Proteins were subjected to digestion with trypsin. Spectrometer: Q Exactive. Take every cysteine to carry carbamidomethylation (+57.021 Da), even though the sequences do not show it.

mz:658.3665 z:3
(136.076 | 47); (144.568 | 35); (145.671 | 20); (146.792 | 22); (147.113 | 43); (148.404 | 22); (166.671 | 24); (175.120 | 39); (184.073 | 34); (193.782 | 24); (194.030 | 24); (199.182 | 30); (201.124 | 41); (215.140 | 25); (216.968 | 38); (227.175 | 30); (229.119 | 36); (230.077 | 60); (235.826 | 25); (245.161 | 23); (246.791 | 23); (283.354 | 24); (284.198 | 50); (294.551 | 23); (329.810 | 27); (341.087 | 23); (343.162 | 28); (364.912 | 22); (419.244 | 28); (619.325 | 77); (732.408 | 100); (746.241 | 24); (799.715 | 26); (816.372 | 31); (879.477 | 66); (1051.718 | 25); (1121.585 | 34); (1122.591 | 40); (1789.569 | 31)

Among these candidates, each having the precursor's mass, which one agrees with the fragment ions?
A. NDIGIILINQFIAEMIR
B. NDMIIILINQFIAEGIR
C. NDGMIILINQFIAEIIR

Best fit: A

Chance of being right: 99%
Ions assigned: {"y1": 175.120, "y3": 419.244, "y5": 619.325, "y6": 732.408, "y7": 879.477, "y9": 1121.585, "b2": 230.077, "b3": 343.162, "internal-IGI": 284.198, "y9 iso1": 1122.591}